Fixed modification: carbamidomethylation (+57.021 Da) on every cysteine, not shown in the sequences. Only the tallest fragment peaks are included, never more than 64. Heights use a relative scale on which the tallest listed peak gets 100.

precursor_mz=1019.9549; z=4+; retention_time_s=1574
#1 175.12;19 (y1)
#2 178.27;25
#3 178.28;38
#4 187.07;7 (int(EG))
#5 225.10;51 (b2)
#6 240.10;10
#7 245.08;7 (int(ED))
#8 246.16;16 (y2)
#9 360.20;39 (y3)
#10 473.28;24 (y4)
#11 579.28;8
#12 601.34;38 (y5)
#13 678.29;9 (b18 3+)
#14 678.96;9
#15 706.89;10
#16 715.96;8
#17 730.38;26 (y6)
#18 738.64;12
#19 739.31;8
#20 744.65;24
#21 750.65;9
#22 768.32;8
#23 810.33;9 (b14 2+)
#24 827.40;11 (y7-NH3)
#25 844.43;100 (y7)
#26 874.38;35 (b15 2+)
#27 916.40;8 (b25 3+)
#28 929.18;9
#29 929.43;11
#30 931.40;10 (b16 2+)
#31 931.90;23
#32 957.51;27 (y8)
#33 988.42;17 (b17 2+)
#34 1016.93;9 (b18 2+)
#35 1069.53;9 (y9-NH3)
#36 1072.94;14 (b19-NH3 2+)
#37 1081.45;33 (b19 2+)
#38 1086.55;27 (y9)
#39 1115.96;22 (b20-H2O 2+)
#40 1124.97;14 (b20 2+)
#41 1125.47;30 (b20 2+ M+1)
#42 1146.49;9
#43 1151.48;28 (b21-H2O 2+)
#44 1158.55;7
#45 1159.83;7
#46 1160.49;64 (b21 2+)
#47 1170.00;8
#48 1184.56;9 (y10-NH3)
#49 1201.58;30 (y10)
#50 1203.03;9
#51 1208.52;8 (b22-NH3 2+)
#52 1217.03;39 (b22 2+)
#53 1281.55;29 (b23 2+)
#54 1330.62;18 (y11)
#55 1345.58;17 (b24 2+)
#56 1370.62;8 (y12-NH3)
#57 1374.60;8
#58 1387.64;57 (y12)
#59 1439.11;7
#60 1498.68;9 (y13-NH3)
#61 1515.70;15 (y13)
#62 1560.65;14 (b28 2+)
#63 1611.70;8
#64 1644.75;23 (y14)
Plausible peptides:
1. SHPEND[Dehydrated]EDREGEELKNNGESAIEQGEDEINEQLNAR: doubtful
2. SHPENDED[Dehydrated]REGEELKNNGESAIEQGEDEINEQLNAR: doubtful
3. SHPENDEDREGEE[Dehydrated]LKNNGESAIEQGEDEINEQLNAR: doubtful
4. SHPENDE[Dehydrated]DREGEELKNNGESAIEQGEDEINEQLNAR: doubtful
Observed mass: 4075.790 Da

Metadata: Derived from Saccharomyces cerevisiae. Crosslinking mass spectrometry was used to check the 3D organisation of the phosphorylated MCM2-7 double hexamer bound to Sld3-Sld7, especially the flexible Sld3/7 regions, in support of cryo-EM models. A single BS3-crosslinked preparation was digested and fractionated by size exclusion chromatography, and each fraction was analysed by LC-MS/MS, with some fractions injected twice. Conditions of this sample: run type: fraction series; material: purified MCM2-7 double hexamer-Sld3/Sld7 protein complex; treatment: BS3 crosslinking; dose: 5 mM BS3; extract: tryptic peptides, size exclusion enriched crosslinked peptides; fraction: SEC fraction 6. Proteolysis: trypsin. Analysis was carried out on Orbitrap Fusion Lumos.